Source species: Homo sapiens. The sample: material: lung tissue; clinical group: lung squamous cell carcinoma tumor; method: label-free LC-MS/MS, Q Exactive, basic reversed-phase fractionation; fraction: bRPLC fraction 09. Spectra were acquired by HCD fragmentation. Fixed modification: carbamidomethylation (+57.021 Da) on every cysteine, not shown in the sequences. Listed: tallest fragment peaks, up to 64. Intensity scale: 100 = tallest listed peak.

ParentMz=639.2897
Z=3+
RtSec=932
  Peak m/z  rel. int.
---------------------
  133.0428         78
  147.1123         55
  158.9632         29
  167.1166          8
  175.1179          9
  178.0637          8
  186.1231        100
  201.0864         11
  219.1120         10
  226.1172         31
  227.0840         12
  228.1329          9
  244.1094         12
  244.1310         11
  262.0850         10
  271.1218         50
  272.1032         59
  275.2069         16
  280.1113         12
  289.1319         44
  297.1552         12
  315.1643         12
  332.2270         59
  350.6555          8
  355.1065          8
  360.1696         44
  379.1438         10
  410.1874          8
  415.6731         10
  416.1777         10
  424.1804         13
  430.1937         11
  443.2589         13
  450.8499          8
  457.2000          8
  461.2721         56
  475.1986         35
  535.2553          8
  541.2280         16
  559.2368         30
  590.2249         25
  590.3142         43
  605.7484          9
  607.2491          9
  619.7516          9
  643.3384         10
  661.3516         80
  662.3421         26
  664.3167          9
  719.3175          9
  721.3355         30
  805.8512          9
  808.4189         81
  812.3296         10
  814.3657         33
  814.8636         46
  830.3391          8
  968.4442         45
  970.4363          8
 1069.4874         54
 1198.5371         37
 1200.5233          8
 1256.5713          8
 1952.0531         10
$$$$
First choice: CKADDKETCFAEEGKK 0.99
Mods: only the fixed ones | Formula: C78H126N22O30S2 | Precursor mass error: +1.1 ppm | Explained intensity: 80% | Backbone bonds with an ion: 14 of 15 | Source protein: Albumin (ALB, P02768) | Precursor neutral mass: 1914.847 Da
Assignments:
* 133.04 = a1
* 147.11 = y1
* 186.12 = internal GK
* 201.09 = internal AE
* 219.11 = internal FA
* 244.13 = internal DK
* 262.09 = internal TC
* 271.12 = b2-H2O
* 272.10 = b2-NH3
* 275.21 = y2
* 289.13 = b2
* 315.16 = internal KAD
* 332.23 = y3
* 350.66 = b6-H2O++
* 360.17 = b3
* 379.14 = internal CFA
* 415.67 = b7-NH3++
* 416.18 = b7-NH3++ isotope
* 424.18 = b7++
* 430.19 = internal KADD
* 443.26 = y4-H2O
* 461.27 = y4
* 475.20 = b4
* 535.26 = y9++
* 590.22 = b5
* 590.31 = y5
* 619.75 = b10-NH3++
* 643.34 = y6-H2O
* 661.35 = y6
* 721.34 = y12++
* 805.85 = y14-NH3++
* 808.42 = y7
* 812.33 = b14-H2O++
* 814.37 = y14++
* 814.86 = y14++ isotope
* 830.34 = b7-NH3
* 968.44 = y8
* 1069.49 = y9
* 1198.54 = y10